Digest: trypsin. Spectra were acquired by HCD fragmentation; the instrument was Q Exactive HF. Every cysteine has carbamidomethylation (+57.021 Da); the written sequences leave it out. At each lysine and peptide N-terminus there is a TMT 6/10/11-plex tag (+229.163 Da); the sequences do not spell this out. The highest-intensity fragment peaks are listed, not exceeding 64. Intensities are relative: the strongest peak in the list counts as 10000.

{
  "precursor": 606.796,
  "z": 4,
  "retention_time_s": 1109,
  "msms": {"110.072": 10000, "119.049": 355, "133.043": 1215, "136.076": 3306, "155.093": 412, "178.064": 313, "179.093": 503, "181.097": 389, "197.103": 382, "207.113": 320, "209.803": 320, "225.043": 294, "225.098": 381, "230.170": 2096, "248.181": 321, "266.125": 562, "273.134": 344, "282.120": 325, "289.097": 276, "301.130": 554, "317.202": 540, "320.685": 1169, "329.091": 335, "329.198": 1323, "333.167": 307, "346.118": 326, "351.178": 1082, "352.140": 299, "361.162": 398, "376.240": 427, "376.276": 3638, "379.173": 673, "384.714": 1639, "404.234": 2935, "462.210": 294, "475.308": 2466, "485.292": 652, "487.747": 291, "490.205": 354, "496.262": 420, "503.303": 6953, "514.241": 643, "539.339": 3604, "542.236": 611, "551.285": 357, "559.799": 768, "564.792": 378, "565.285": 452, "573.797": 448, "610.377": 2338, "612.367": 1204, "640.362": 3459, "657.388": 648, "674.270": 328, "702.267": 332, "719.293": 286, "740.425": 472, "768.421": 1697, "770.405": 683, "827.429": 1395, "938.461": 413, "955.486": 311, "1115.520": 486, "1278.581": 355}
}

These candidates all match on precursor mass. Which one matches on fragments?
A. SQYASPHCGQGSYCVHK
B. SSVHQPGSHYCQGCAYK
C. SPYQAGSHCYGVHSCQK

The answer is B, SSVHQPGSHYCQGCAYK. Matched ions (b and y): 2 for A, 16 for B and 2 for C.

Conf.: confident
Fragment matches:
- imm H, 110.07
- imm C(cam), 133.04
- imm Y, 136.08
- internal-SH-CO, 197.10
- internal-SH, 225.10
- whole tag, 230.17
- internal-HQ, 266.13
- internal-HY-CO, 273.13
- internal-GSH, 282.12
- internal-CQ, 289.10
- internal-HY, 301.13
- b(1), 317.20
- b(4)++, 320.69
- internal-CQG, 346.12
- a(2), 376.24
- y(1), 376.28
- internal-PGSH, 379.17
- b(5)++, 384.71
- b(2), 404.23
- a(3), 475.31
- b(3)-H2O, 485.29
- b(8)-H2O++, 496.26
- b(3), 503.30
- y(2), 539.34
- internal-PGSHY, 542.24
- b(9)-H2O++, 564.79
- b(9)-NH3++, 565.29
- b(9)++, 573.80
- y(3), 610.38
- a(4), 612.37
- b(4), 640.36
- internal-PGSHYC, 702.27
- a(5), 740.43
- b(5), 768.42
- y(4), 770.41
- y(5), 827.43
- y(6)-NH3, 938.46
- y(6), 955.49
- y(7), 1115.52
- y(8), 1278.58